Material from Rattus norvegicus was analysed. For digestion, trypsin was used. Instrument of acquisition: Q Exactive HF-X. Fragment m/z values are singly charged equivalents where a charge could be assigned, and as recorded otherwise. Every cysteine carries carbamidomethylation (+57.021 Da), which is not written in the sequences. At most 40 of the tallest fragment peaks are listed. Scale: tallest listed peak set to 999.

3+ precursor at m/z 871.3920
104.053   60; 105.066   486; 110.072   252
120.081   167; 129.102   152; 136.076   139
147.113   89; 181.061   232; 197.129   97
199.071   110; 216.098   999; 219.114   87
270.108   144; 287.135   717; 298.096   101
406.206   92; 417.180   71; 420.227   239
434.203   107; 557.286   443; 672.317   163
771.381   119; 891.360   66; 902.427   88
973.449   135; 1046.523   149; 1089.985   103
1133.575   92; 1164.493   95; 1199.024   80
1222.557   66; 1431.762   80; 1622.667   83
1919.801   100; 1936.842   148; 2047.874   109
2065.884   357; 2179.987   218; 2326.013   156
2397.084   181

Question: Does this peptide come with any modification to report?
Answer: Nope.

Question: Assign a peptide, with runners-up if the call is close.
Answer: SQAFIEMETREDAMAMVDHCLK
ID confidence: confident, 99%

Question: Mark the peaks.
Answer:
- 104.05: immonium M
- 110.07: immonium H
- 120.08: immonium F
- 129.10: y(1)-H2O
- 147.11: y(1)
- 199.07: b(2)-NH3
- 216.10: b(2)
- 219.11: int. AF
- 270.11: b(3)-NH3
- 287.14: b(3)
- 298.10: int. HC
- 406.21: a(4)
- 417.18: b(4)-NH3
- 420.23: y(3)
- 434.20: b(4)
- 557.29: y(4)
- 672.32: y(5)
- 771.38: y(6)
- 902.43: y(7)
- 973.45: y(8)
- 1089.99: y(18)^2+
- 1622.67: b(14)-NH3
- 1919.80: y(16)-NH3
- 1936.84: y(16)
- 2047.87: y(17)-H2O
- 2065.88: y(17)
- 2326.01: y(19)
- 2397.08: y(20)

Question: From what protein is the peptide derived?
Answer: Matrin-3 (Matr3, P43244), residues 533 to 554.

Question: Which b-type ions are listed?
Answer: b2, b3 and b4.

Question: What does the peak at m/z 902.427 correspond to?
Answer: That peak, m/z 902.427, is y(7): the last 7 residues (MVDHCLK), charge 1+.

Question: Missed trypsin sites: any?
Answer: No cut occurred after R10, so the count is 1.